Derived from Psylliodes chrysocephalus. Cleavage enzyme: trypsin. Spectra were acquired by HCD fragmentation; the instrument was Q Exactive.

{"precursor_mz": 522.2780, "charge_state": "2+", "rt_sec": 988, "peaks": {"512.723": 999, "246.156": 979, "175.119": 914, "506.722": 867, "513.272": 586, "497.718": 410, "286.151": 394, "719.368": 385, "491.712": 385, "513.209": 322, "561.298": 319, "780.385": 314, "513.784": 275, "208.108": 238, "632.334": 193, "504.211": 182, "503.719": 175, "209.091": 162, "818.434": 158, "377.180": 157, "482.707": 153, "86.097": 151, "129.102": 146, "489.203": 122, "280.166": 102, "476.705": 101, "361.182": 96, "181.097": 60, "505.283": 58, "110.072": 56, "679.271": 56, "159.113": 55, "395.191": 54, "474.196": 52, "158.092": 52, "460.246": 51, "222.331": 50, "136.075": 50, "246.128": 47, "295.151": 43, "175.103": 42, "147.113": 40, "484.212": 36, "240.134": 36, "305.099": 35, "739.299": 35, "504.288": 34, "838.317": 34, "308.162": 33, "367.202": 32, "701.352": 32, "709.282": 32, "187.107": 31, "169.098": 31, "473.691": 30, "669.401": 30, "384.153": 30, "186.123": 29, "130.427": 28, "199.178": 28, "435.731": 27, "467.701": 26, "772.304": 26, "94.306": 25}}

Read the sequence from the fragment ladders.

Precursor (2+) at m/z 522.2780: neutral mass 1042.541 Da.

y ladder, read from the C-terminal end, beginning with water plus a proton (19.018):
y1 175.119: +156.101 = R
y2 246.156: +71.037 = A
y3 361.182: +115.026 = D
y4 460.246: +99.064 = V
y5 561.298: +101.052 = T
y6 632.334: +71.036 = A
y7 719.368: +87.034 = S
y8 818.434: +99.066 = V
From the end of the y ladder to the whole peptide (MH+): 225.11 = a gap consistent with P + Q

Result: <225.11>VSATVDAR, incomplete where a mass is shown.

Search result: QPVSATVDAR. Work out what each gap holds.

QP weighs 225.111, for the gap of 225.11.
The whole peptide comes to 1042.541 Da, against 1042.541 measured.

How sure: 0.99
Peak identities:
158.092: y1-NH3
159.113: internal VS-CO
169.098: internal VS-H2O
175.119: y1
187.107: internal VS
208.108: b2-H2O
209.091: b2-NH3
246.156: y2
308.162: b3-NH3
361.182: y3
395.191: b4-NH3
460.246: y4
513.272: parent-H2O 2+
561.298: y5
632.334: y6
701.352: y7-H2O
719.368: y7
780.385: b8-H2O
818.434: y8